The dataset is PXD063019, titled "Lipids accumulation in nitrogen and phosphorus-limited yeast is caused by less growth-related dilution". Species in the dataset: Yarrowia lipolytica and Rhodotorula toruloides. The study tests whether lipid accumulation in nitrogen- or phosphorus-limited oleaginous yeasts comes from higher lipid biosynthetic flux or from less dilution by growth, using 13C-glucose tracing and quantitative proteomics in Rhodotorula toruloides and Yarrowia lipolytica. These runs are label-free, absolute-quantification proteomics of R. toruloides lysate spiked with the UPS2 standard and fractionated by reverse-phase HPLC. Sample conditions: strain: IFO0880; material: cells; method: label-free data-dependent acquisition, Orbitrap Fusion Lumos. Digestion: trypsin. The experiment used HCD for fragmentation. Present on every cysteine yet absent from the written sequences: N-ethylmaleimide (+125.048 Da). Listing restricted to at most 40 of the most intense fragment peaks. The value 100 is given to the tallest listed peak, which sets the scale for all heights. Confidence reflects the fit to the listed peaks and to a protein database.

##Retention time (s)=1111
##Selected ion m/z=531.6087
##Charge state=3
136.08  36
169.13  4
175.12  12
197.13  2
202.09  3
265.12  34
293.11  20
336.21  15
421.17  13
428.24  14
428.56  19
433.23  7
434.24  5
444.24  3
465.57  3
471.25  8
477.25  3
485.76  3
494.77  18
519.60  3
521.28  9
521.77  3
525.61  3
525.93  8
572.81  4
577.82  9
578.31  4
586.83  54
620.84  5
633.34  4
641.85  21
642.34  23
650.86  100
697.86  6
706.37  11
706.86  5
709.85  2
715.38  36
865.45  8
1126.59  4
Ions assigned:
* 136.08 = imm. Y
* 175.12 = y(1)
* 265.12 = a(2)
* 293.11 = b(2)
* 336.21 = y(5)^2+
* 421.17 = b(3)
* 434.24 = y(11)^3+
* 444.24 = y(7)^2+
* 477.25 = y(12)^3+
* 485.76 = y(8)-18^2+
* 494.77 = y(8)^2+
* 521.28 = y(9)-18^2+
* 521.77 = y(9)-17^2+
* 525.61 = parent-18^3+
* 525.93 = parent-17^3+
* 577.82 = y(10)-18^2+
* 578.31 = y(10)-17^2+
* 586.83 = y(10)^2+
* 641.85 = y(11)-18^2+
* 642.34 = y(11)-17^2+
* 650.86 = y(11)^2+
* 706.37 = y(12)-18^2+
* 706.86 = y(12)-17^2+
* 709.85 = b(12)^2+
* 715.38 = y(12)^2+
Proposed peptides:
1. YEQLATTDRPSRR: 99%
Mods: none
Chemical formula: C66H109N23O23
Theoretical neutral mass: 1591.8067 Da
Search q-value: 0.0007
Protein: Putative ATP-binding cassette ABC transporter (FGENESH: predicted gene_6.318, A0A0K3CG85)
Taxon: Rhodotorula toruloides
Observed mass: 1591.804 Da
Residues whose order the peaks leave open: L4-A5, T7-D8, R9-R12